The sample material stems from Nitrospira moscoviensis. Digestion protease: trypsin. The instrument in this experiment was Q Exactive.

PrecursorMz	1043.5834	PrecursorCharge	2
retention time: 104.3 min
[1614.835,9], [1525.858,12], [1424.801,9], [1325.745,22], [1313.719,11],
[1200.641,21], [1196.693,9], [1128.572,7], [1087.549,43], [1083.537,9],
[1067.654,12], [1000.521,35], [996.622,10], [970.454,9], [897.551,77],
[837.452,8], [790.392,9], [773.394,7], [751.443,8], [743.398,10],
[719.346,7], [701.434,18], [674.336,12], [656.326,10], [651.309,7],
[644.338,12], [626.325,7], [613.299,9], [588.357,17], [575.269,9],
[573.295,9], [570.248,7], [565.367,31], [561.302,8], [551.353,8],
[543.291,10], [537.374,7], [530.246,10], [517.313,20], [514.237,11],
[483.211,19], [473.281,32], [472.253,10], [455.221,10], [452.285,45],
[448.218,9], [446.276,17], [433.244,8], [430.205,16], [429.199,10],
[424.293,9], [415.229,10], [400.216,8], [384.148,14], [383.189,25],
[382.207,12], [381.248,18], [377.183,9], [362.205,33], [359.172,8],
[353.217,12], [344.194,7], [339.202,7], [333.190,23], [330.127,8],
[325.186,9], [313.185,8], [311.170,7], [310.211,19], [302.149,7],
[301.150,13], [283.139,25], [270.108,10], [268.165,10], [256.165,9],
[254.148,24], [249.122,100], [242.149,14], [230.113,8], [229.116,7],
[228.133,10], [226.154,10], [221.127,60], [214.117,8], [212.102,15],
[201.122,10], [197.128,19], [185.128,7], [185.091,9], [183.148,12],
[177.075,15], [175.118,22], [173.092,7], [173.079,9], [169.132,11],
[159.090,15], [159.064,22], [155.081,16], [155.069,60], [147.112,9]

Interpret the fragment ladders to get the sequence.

The uncharged mass of the precursor at m/z 1043.5834 (2+) is 2085.152 Da.

Beginning at water plus a proton (19.018), read the y ions from the C-terminus:
y1 147.112: +128.094 = K
y2 333.190: +186.078 = W
y3 446.276: +113.086 = L/I
y4 517.313: +71.037 = A
y5 588.357: +71.044 = A
y6 701.434: +113.077 = L/I
y8 897.551: +196.117 = a gap that may be P + V (this step gives no order)
y9 996.622: +99.071 = V
y10 1067.654: +71.032 = A
y11 1196.693: +129.039 = E
y12 1325.745: +129.052 = E
y13 1424.801: +99.056 = V
y14 1525.858: +101.057 = T
Subtracting the last y ion from MH+: 560.30 = residues left unassigned

b series (read from the N-terminus; start 1.007, a proton):
b2 249.122: +248.115 = a gap that may be F + T (this step gives no order)
b3 362.205: +113.083 = L/I
b4 433.244: +71.039 = A
b ion 561.302: +128.058 = a gap that may be Q, or A + G (this step gives no order)

The steps fix (248.115 Da)LA(128.058 Da)TVEEAV(196.117 Da)LAALWK, where a mass stands for residues that they leave open. L stands for leucine or isoleucine, which have the same mass.

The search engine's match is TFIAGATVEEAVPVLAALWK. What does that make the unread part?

- TF: calculated 248.116, observed 248.115
- GA: calculated 128.059, observed 128.058
- PV: calculated 196.121, observed 196.117
Peptide mass: 2085.151 Da (calculated).

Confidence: 99%
Fragment ions:
147.112  y1
159.090  imm. W
212.102  GAT-H2O internal
221.127  a2
230.113  GAT internal
242.149  IAG internal
249.122  b2
256.165  LAA internal
268.165  AVP internal
301.150  AGAT internal
310.211  PVL internal
313.185  IAGA internal
330.127  EEA internal
333.190  y2
344.194  b3-H2O
362.205  b3
381.248  PVLA internal
415.229  b4-H2O
429.199  VEEA internal
433.244  b4
446.276  y3
452.285  PVLAA internal
472.253  b5-H2O
517.313  y4
543.291  b6-H2O
561.302  b6
565.367  PVLAAL internal
588.357  y5
644.338  b7-H2O
701.434  y6
743.398  b8-H2O
897.551  y8
996.622  y9
1067.654  y10
1196.693  y11
1325.745  y12
1424.801  y13
1525.858  y14